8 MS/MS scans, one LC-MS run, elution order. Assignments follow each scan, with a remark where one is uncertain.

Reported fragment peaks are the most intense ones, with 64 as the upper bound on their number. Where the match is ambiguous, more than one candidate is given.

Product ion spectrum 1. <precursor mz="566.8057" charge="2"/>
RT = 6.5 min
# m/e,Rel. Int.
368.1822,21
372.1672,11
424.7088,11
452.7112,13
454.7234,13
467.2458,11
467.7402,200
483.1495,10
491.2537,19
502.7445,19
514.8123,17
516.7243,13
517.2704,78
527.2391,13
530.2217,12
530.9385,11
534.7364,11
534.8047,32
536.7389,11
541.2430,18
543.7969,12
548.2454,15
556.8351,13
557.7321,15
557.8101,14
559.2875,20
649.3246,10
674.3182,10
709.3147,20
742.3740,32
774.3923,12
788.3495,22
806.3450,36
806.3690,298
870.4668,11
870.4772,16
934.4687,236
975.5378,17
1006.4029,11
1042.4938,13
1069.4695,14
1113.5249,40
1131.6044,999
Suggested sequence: VVKPETAM[Oxidation]NK
Estimated confidence: 90%
PTMs: oxidation on M8; Formula: C48H85N13O16S
Ion assignments: y6 709.3147, y7 806.3690, y8 934.4687, y8(2+) 467.7402, y9(2+) 517.2704, y7-CH4SO 742.3740, y7-H2O 788.3495, y8-CH4SO 870.4668, parent-CH4SO(2+) 534.8047, parent-H2O(2+) 557.8101

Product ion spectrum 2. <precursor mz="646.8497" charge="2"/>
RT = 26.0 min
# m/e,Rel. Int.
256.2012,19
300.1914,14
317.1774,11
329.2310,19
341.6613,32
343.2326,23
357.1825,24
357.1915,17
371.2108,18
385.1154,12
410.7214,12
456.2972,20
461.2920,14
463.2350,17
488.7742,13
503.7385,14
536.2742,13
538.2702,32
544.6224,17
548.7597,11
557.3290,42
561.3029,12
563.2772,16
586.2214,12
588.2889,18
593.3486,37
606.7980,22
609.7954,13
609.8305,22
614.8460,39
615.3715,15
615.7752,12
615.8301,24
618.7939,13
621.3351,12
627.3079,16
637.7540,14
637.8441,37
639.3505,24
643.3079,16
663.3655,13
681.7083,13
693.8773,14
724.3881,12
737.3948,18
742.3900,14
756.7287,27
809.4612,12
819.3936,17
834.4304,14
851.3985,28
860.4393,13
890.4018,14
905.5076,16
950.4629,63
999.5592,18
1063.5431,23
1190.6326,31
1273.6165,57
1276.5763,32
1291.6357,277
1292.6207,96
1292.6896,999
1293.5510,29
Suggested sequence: TKLVDM[Oxidation]DLSVR
Estimated confidence: 90%
PTMs: oxidation on M6; Formula: C54H97N15O19S
Ion assignments: y7 851.3985, y8 950.4629, y9 1063.5431, b3 343.2326, b5 557.3290, b7 819.3936, y4-H2O 456.2972, parent-CH4SO(2+) 614.8460, parent-H2O(2+) 637.8441, parent 1292.6896

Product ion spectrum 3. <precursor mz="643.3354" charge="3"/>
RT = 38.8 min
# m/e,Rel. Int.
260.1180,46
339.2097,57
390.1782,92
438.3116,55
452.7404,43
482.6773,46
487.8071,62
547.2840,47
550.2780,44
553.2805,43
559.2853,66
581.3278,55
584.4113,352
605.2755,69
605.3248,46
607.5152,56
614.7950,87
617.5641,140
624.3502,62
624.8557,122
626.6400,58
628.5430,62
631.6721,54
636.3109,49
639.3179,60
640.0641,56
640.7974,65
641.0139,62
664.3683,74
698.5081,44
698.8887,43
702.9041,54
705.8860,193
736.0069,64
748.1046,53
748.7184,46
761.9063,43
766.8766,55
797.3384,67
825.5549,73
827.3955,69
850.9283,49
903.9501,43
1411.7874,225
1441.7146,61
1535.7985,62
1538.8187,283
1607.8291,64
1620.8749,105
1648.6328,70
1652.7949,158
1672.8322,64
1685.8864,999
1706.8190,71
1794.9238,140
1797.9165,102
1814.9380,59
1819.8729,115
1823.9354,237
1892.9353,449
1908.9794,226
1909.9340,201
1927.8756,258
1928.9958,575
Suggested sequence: NQFQYSSTM[Oxidation]QIPVLKK
Estimated confidence: 90%
PTMs: oxidation on M9; Formula: C86H138N22O26S
Ion assignments: y5 584.4113, y7 825.5549, y11(2+) 624.3502, y12(2+) 705.8860, y13 1538.8187, y14 1685.8864, y15(3+) 605.3248, b3 390.1782

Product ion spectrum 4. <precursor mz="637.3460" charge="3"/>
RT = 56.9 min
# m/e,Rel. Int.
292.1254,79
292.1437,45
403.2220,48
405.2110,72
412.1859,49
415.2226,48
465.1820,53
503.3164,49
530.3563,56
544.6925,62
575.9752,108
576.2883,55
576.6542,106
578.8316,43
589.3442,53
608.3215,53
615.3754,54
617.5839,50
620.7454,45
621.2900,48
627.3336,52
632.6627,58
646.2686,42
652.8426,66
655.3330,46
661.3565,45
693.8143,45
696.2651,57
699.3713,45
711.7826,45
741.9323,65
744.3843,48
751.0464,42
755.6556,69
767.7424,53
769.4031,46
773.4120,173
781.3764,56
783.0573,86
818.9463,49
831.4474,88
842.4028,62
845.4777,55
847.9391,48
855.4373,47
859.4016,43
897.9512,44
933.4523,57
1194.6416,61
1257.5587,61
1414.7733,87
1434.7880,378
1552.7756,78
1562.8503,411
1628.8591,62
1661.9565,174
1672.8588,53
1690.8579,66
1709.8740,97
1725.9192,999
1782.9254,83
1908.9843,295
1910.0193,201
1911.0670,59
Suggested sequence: ALYQLQTM[Oxidation]LSEIDKIK
Estimated confidence: 75%
Ion assignments: y4 503.3164, y11(2+) 661.3565, y12 1434.7880, y13 1562.8503, y14 1725.9192, y14(3+) 575.9752, b5 589.3442, y11-NH3(2+) 652.8426, y13-NH3(2+) 773.4120, int. LYQ 405.2110

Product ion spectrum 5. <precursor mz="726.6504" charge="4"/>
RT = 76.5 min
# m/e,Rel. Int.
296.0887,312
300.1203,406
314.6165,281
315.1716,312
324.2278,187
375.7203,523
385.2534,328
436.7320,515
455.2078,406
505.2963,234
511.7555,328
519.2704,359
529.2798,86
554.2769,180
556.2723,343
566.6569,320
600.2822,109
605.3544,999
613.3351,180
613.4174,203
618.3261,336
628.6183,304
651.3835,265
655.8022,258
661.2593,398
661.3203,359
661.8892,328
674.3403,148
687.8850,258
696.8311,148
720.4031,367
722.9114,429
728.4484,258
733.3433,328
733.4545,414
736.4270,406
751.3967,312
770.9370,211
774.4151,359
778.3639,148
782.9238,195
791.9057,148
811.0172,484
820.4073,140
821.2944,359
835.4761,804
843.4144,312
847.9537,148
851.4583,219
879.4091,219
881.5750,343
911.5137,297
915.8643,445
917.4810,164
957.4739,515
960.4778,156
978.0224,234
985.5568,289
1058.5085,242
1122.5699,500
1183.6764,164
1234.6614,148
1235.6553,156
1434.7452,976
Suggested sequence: TKGGM[Oxidation]IVDVFGIEAFLPGSQIDVKPIR
Estimated confidence: 90%
PTMs: oxidation on M5; Formula: C132H215N33O38S
Ion assignments: y3 385.2534, y11(2+) 605.3544, y12(2+) 661.8892, y14(2+) 770.9370, y15(2+) 835.4761, b9 917.4810, b12 1234.6614, b14 1434.7452, b16(2+) 847.9537, y17-H2O(2+) 911.5137, y18-NH3(2+) 985.5568, b12 M+1 1235.6553

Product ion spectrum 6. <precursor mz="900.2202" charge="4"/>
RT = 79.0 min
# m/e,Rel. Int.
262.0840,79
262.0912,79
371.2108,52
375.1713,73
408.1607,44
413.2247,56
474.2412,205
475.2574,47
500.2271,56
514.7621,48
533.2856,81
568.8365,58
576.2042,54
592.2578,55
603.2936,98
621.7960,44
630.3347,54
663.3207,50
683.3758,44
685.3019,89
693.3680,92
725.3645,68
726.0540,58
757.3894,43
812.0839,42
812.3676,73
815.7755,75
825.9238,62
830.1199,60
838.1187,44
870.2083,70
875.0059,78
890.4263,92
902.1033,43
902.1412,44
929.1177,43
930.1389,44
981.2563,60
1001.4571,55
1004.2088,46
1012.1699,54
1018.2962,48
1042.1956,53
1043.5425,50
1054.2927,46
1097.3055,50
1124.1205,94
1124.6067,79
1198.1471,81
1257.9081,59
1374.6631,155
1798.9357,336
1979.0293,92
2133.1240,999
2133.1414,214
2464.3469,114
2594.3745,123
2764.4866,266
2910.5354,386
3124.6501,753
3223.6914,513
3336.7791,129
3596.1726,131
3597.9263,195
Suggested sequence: GGM[Oxidation]IVDVFGIEAFLPGSQIDVKPIRDYDVFVGK
Estimated confidence: 60%
Ion assignments: y17 1979.0293, y19 2133.1414, y22 2464.3469, y26 2910.5354, y28 3124.6501, y29 3223.6914, y30 3336.7791, b3 262.0840, b4 375.1713, b5 474.2412

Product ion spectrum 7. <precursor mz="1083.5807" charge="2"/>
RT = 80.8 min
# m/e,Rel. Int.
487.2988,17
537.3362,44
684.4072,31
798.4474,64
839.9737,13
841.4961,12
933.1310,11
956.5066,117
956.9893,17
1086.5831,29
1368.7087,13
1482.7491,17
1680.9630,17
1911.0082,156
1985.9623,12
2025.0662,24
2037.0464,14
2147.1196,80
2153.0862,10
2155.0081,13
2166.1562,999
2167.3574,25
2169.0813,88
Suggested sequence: AALPAIFNPEDLNALEQALR
Estimated confidence: 90%
PTMs: none; Formula: C97H156N26O30
Ion assignments: y4 487.2988, y12 1368.7087, y13 1482.7491, y17 1911.0082, b6 537.3362, b7 684.4072, b8 798.4474, parent 2166.1562

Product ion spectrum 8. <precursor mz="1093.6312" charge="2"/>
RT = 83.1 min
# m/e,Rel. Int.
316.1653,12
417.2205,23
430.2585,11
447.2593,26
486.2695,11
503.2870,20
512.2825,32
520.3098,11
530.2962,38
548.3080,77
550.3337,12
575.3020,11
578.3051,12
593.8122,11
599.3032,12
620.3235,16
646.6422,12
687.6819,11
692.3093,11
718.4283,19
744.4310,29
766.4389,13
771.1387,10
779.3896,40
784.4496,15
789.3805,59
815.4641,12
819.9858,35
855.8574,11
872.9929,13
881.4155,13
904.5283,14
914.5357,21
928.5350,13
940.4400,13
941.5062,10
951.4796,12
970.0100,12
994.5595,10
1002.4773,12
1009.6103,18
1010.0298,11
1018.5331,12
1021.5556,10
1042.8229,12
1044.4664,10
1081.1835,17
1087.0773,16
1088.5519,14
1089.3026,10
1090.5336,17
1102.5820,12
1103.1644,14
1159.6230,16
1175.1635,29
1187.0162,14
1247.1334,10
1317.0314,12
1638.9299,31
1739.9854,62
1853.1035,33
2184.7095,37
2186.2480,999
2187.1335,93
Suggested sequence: FSVLTPVGLLPIAVAGFDIEK
Estimated confidence: 90%
PTMs: none; Formula: C105H168N22O28
Ion assignments: y7 779.3896, y11 1159.6230, y16 1638.9299, y16(2+) 819.9858, y17 1739.9854, y18 1853.1035, b4 447.2593, b5 548.3080, b7 744.4310, b9 914.5357, b3-H2O 316.1653, b5-H2O 530.2962, b10-H2O 1009.6103, a5 520.3098, parent 2186.2480

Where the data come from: Digestion was done with trypsin. The spectra were recorded on timsTOF Pro.